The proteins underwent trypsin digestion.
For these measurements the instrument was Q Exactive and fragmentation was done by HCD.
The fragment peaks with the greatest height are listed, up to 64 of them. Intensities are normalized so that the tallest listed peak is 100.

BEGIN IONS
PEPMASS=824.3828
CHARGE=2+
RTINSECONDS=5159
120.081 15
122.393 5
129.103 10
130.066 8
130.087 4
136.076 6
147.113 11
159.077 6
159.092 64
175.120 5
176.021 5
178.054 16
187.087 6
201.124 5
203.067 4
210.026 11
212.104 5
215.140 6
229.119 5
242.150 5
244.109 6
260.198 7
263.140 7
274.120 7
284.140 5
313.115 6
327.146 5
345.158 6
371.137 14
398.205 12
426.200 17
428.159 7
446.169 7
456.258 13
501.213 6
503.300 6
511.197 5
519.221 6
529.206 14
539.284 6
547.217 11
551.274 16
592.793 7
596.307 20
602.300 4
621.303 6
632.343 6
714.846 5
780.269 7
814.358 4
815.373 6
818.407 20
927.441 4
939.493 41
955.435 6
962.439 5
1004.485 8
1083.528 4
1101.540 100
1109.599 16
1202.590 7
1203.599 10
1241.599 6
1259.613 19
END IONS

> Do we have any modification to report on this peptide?
Yes, it carries deamidation on N1.

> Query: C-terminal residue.
K (lysine).

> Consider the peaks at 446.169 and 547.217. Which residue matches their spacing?
The spacing comes out at 101.048. That corresponds to threonine (T), residue mass 101.048.

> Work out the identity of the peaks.
- y1 +K, 147.113
- y2 +L, 260.198
- y4 +GW, 503.300
- y5 +E, 632.343
- y7 +GE, 818.407
- y8 +W, 1004.485
- y9 +P, 1101.540
- y9(2+), 551.274
- y10 +T, 1202.590
- y11 +G, 1259.613
- b2 +N(deam)S, 203.067
- b4 +WG, 446.169
- b5 +T, 547.217
- y1-H2O, 129.103
- y1-NH3, 130.087
- y9-H2O, 1083.528
- y10-H2O(2+), 592.793
- y11-H2O, 1241.599
- y11-H2O(2+), 621.303
- b3-H2O, 371.137
- b4-H2O, 428.159
- b5-H2O, 529.206
- a5, 519.221
- prec-H2O(2+), 815.373
- internal GT, 159.077
- internal WG, 244.109
- internal SW, 274.120
- internal PW, 284.140
- internal WGT-H2O, 327.146
- internal WGT, 345.158
- imm(W), 159.092
- y10+i, 1203.599

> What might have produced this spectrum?
N(deam)SWGTPWGEEGWLK (0.98)

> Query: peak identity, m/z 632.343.
m/z 632.343: y5, the last 5 residues (EGWLK), charge 1+.

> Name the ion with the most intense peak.
mz=1101.540; ion=y9; description=the last 9 residues (PWGEEGWLK), charge 1+